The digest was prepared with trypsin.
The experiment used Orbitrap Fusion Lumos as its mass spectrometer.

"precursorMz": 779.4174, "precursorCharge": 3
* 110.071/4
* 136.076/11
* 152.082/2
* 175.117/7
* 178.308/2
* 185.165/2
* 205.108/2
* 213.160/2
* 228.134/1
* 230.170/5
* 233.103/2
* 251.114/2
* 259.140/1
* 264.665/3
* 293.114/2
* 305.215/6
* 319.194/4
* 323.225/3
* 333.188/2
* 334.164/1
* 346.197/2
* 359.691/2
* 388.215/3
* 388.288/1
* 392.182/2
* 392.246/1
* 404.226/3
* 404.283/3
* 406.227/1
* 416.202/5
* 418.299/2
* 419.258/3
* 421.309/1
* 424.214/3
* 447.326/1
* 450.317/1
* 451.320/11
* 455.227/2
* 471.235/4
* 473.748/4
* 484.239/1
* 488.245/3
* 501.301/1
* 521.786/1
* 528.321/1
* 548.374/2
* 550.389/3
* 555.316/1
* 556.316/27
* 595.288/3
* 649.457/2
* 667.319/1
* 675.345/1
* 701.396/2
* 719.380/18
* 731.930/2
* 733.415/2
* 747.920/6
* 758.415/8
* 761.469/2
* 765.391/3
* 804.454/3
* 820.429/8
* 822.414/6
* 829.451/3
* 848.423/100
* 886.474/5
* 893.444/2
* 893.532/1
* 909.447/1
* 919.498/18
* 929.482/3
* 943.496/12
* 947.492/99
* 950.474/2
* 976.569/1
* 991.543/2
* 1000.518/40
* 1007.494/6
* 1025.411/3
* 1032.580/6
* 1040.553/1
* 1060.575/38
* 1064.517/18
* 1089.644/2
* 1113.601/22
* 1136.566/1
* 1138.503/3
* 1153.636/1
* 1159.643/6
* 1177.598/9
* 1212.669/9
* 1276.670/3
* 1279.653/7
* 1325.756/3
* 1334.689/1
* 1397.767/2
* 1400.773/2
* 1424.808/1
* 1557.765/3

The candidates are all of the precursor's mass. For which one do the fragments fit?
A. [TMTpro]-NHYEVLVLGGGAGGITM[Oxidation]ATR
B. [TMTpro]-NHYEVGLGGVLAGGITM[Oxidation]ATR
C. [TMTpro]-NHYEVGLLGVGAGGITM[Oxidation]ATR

A, peptide [TMTpro]-NHYEVLVLGGGAGGITM[Oxidation]ATR.

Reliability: 99%
Matched peaks:
y1 175.117
y5 595.288
y7 765.391
y8 822.414
y9 893.444
y10 950.474
y11 1007.494
y12 1064.517
y13 1177.598
y14 1276.670
b1 419.258
b2 556.316
b3 719.380
b4 848.423
b5 947.492
b6 1060.575
b7 1159.643
y2-NH3 259.140
y7-CH4SO 701.396
y8-CH4SO 758.415
y9-CH4SO 829.451
y10-CH4SO 886.474
y11-CH4SO 943.496
y12-CH4SO 1000.518
y13-CH4SO 1113.601
y14-CH4SO 1212.669
y15-CH4SO 1325.756
b4-NH3²⁺ 416.202
b5-H2O 929.482
b6-H2O²⁺ 521.786
a2 528.321
a4 820.429
a5 919.498
a6 1032.580
internal VL-CO 185.165
internal VL 213.160
internal LGG 228.134
internal YE 293.114
internal YEV 392.182
immonium H 110.071
immonium Y 136.076
intact tag 305.215